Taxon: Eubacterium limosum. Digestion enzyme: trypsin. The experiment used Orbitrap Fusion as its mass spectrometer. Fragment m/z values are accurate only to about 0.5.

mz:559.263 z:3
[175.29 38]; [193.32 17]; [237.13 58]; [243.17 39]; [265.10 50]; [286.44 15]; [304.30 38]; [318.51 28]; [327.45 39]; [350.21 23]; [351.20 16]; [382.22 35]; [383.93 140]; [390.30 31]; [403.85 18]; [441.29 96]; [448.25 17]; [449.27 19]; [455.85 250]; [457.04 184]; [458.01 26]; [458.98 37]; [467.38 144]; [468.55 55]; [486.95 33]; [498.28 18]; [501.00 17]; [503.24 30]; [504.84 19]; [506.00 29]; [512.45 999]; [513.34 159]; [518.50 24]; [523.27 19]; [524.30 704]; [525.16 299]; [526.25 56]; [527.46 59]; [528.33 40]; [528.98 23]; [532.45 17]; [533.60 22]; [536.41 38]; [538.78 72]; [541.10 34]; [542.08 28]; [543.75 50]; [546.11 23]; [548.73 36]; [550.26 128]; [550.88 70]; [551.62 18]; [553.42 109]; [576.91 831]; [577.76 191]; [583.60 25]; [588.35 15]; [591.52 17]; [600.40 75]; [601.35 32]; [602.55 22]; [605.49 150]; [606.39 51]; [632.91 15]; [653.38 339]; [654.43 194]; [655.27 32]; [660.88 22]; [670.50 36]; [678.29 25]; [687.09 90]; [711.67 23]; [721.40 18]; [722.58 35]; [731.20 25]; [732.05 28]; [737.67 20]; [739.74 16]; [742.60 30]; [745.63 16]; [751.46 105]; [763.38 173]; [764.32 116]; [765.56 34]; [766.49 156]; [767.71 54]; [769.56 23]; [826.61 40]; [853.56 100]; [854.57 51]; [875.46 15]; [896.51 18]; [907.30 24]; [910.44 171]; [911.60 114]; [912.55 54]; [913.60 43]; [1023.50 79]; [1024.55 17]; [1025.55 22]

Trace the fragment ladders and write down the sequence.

Precursor: m/z 559.263; charge: 3+; neutral mass: 1674.767 Da.

y-ion ladder, read starting at the C-terminus, from H2O plus a proton (19.018):
y1 175.29: +156.27 = R
y2 304.30: +129.01 = E
y3 467.38: +163.08 = Y
y4 524.30: +56.92 = G
y5 653.38: +129.08 = E
y6 766.49: +113.11 = L/I
From the last y ion up to MH+: 909.28 = an unread stretch

b ladder, starting at 1.007 for a proton, read from the N-terminus:
b? 600.40: +599.39 = an unread stretch
b? 763.38: +162.98 = Y
b? 910.44: +147.06 = F
b? 1023.50: +113.06 = L/I

That gives [gap 599.39]YFLEGYER; these steps do not settle the rest. Mass does not tell L from I, so L stands for either.

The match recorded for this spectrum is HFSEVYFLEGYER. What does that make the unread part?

Gap 599.39 -> HFSEV (599.270)
Its calculated mass is 1674.768 Da, and the precursor gives 1674.767.

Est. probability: 0.99
Marked peaks: 175.29 y1, 304.30 y2, 382.22 b6++, 383.93 y6++, 455.85 b7++, 467.38 y3, 468.55 y3 M+1, 512.45 b8++, 524.30 y4, 525.16 y4 M+1, 538.78 y8++, 553.42 precursor-H2O+++, 576.91 b9++, 600.40 b5, 601.35 b5 M+1, 605.49 b10++, 653.38 y5, 687.09 b11++, 751.46 b12++, 763.38 b6, 766.49 y6, 910.44 b7, 911.60 b7 M+1, 1023.50 b8, 1024.55 b8 M+1